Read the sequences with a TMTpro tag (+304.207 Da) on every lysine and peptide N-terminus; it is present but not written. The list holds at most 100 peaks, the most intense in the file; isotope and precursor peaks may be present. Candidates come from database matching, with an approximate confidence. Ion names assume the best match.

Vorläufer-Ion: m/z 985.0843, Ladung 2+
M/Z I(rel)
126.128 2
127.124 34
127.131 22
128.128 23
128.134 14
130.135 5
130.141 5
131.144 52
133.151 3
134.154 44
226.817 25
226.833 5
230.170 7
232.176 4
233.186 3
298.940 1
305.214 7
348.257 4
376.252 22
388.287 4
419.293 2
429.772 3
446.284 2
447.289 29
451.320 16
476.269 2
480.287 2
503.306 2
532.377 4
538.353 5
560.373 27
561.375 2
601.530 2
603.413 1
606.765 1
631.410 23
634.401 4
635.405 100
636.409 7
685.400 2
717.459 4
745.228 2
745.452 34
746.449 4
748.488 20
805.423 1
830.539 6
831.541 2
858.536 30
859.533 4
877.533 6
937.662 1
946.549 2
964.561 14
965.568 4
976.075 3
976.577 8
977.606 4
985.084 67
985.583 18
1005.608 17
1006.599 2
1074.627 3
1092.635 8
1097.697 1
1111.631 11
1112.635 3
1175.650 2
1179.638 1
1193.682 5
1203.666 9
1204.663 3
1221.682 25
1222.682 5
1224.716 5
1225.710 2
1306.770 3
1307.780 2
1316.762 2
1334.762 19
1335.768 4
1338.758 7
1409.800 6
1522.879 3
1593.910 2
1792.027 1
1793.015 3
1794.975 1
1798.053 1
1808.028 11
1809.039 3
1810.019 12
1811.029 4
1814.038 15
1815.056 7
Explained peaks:
- 635.405: y3
- 985.084: precursor²⁺
- 131.144: reporter ion
- 134.154: reporter ion
- 745.452: b5
- 127.124: reporter ion
- 858.536: b6
- 447.289: b2
- 560.373: b3
- 1221.682: b9
- 631.410: b4
- 128.128: reporter ion
- 127.131: reporter ion
- 376.252: b1
- 748.488: y4
- 1334.762: b10
- 985.583: precursor²⁺ 13C
- 1005.608: b7
- 451.320: y1
- 964.561: y6
- 128.134: reporter ion
- 1111.631: y7
- 1203.666: b9-H2O
- 1092.635: b8
- 976.577: precursor-NH3²⁺
- 636.409: y3 13C
- 305.214: intact tag
- 1338.758: y9
- 1409.800: y10
- 877.533: y5
- 830.539: a6
- 130.141: reporter ion
- 1193.682: a9
- 1224.716: y8
- 130.135: reporter ion
- 538.353: y2
- 1222.682: b9 13C
- 859.533: b6 13C
- 1335.768: b10 13C
- 532.377: a3
- 965.568: y6 13C
- 717.459: a5
- 348.257: a1
- 977.606: a7
- 746.449: b5 13C
- 1306.770: a10
- 976.075: precursor-H2O²⁺
- 1074.627: b8-H2O
- 1522.879: y11
- 1112.635: y7 13C
- 133.151: reporter ion
- 1204.663: b9-H2O 13C
- 561.375: b3 13C
- 419.293: a2
- 1316.762: b10-H2O
- 1593.910: y12
- 126.128: reporter ion
- 831.541: a6 13C
- 946.549: y6-H2O
- 1307.780: a10 13C
- 1225.710: y8 13C
- 603.413: a4
Match: AALANLFSELPSK (low) or AALANIFSELPSK (very low)
Measured neutral mass: 1968.154 Da

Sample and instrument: Enzymatic digestion was performed using trypsin. Measurements were performed with Orbitrap Fusion Lumos as the instrument.